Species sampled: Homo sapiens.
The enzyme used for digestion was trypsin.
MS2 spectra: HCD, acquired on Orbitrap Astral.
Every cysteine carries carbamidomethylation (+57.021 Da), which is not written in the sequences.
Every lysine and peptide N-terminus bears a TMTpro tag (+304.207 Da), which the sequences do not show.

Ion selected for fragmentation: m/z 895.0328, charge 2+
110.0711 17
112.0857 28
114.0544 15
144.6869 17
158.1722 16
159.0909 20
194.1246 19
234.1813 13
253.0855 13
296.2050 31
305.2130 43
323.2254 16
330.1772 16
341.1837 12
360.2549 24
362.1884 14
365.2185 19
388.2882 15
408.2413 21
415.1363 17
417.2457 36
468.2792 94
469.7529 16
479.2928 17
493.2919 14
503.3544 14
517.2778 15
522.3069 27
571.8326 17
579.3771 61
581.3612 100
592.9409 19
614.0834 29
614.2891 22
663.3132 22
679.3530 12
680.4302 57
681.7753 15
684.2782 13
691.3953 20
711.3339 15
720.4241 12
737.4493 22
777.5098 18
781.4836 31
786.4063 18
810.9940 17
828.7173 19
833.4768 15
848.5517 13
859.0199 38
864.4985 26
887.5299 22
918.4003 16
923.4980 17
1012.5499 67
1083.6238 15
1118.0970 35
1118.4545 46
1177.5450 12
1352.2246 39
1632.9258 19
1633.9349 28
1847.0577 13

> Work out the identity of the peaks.
305.2130,whole tag
468.2792,b1
579.3771,y2
581.3612,b2
680.4302,b3
777.5098,y4
781.4836,b4
848.5517,y5
923.4980,b5-18
1012.5499,b6

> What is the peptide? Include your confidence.
YIVTCAVVQK 99%

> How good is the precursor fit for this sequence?
The calculated m/z equals 895.0305; accordingly, the error equals +2.6 ppm.

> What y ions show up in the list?
y2, y4 and y5.

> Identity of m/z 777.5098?
m/z 777.5098 is due to y4, that is, the last 4 residues (VVQK), charge 1+.

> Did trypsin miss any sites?
Zero missed sites.